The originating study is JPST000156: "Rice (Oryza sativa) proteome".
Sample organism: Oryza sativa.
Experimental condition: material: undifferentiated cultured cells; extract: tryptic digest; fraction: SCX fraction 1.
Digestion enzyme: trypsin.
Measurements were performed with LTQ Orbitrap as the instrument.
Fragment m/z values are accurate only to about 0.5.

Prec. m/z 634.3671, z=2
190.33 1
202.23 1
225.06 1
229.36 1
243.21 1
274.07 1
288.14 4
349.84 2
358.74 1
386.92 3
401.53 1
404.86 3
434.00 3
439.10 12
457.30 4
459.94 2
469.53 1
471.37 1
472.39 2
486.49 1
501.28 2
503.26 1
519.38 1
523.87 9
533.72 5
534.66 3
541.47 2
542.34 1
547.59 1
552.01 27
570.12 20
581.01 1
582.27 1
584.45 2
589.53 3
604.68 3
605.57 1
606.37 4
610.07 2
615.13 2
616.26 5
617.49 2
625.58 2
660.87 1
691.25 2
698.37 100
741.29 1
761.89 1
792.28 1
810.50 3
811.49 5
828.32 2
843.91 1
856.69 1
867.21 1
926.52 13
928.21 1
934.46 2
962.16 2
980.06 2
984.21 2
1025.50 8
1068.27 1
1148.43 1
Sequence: EIVDIPEAILR [firm]
PTMs: none | Formula: C57H98N14O18 | Explained intensity: 56% | Residues whose order the peaks leave open: E1-I2, P6-I9, L10-R11
Fragment assignments: 698.37 -> y6+, 570.12 -> y10++ or b5+, 926.52 -> y8+, 439.10 -> b4-H2O+, 1025.50 -> y9+, 811.49 -> y7+, 457.30 -> b4+, 288.14 -> y2+, 584.45 -> y5-NH3+